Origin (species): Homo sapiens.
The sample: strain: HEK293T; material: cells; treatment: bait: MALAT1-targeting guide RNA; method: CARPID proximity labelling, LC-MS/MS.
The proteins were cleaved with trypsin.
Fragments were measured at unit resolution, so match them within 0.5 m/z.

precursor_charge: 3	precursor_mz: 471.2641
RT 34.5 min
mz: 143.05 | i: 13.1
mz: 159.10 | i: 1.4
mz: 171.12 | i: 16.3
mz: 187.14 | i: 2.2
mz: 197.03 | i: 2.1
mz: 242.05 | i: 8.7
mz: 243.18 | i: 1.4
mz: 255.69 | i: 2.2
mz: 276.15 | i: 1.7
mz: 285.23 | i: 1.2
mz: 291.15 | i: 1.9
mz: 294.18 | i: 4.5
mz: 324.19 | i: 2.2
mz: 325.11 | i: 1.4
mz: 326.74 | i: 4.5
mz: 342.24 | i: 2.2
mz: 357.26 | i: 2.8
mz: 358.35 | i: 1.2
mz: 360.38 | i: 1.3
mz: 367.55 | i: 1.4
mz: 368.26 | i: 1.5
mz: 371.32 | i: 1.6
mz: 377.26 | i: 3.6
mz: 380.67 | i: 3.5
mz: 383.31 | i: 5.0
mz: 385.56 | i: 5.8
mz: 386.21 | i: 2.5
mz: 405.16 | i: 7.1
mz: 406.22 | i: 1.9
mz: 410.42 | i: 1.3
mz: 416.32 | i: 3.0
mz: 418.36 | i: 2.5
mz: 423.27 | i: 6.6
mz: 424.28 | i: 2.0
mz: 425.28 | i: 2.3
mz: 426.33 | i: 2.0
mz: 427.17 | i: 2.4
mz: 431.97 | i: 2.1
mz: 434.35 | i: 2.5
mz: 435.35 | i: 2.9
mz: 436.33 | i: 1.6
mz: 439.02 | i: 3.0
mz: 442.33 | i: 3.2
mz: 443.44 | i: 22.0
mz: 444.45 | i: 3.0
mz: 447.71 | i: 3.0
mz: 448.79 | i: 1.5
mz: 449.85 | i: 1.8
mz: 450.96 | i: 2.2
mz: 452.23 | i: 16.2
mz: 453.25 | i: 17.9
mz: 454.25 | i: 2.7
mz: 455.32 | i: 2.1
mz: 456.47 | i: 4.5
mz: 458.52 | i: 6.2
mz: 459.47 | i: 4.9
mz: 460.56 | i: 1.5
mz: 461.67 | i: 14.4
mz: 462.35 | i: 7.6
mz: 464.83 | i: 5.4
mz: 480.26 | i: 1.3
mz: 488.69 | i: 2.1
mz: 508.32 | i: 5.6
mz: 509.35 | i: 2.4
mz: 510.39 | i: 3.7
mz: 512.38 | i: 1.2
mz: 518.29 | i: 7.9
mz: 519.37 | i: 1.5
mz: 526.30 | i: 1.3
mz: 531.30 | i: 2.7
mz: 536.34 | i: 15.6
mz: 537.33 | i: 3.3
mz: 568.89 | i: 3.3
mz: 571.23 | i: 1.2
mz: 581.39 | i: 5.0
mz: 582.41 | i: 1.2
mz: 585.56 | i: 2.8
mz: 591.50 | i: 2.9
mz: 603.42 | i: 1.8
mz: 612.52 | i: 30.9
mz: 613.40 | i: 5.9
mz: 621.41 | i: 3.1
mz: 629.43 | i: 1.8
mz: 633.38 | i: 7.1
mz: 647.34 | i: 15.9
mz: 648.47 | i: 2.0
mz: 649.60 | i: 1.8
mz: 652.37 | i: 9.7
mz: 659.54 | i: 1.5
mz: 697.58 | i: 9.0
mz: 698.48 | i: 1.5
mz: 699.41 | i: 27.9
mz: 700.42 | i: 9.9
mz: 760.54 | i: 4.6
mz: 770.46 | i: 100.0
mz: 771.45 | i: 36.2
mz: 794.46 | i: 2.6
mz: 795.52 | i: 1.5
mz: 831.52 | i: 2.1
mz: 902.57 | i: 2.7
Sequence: KVNPAAALEELEK
Estimated confidence: 0.99
Competing matches: none
Chemical formula: C62H106N16O21
Theoretical neutral mass: 1410.7718 Da
Cleavages seen: 6 of 12
Source protein: U3 small nucleolar RNA-associated protein 14 homolog A (UTP14A, Q9BVJ6)
Location: 273-285
Species: Homo sapiens
Measured neutral mass: 1410.770 Da
Stretches of unproven order: K1-N3, P4-A5, E10-K13
Peak identities: 452.23 = y_8²⁺, 647.34 = y_5, 652.37 = b_7, 518.29 = y_4, 581.39 = b_6, 760.54 = y_6, 510.39 = b_5, 416.32 = y_7²⁺, 902.57 = y_8, 342.24 = b_3, 831.52 = y_7, 648.47 = y_5 13C, 519.37 = y_4 13C, 582.41 = b_6 13C